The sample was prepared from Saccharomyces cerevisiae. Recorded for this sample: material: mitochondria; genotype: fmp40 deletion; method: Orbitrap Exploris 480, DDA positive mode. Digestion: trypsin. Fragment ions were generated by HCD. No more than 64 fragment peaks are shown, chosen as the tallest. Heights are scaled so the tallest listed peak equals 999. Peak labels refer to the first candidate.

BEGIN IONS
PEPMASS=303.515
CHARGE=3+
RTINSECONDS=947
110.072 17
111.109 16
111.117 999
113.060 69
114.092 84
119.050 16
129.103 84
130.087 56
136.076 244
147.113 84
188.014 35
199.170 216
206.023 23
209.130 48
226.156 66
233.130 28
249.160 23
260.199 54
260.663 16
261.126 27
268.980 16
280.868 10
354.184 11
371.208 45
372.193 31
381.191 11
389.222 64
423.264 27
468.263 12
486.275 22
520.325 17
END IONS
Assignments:
y1 +K 147.113
y2 +L 260.199
y3 +Y 423.264
y4++ +P 260.663
b2 +KP 226.156
b3 +Y 389.222
b4 +P 486.275
y1-H2O 129.103
y1-NH3 130.087
b2-NH3 209.130
b3-H2O 371.208
b3-NH3 372.193
b4-H2O 468.263
imm Y 136.076
Match: KPYPYLK (99%)
Formula: C46H69N9O10 | Bonds covered: 5 of 6 | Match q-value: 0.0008 | Protein's organism: Saccharomyces cerevisiae | Order not shown by the fragments: K1-P2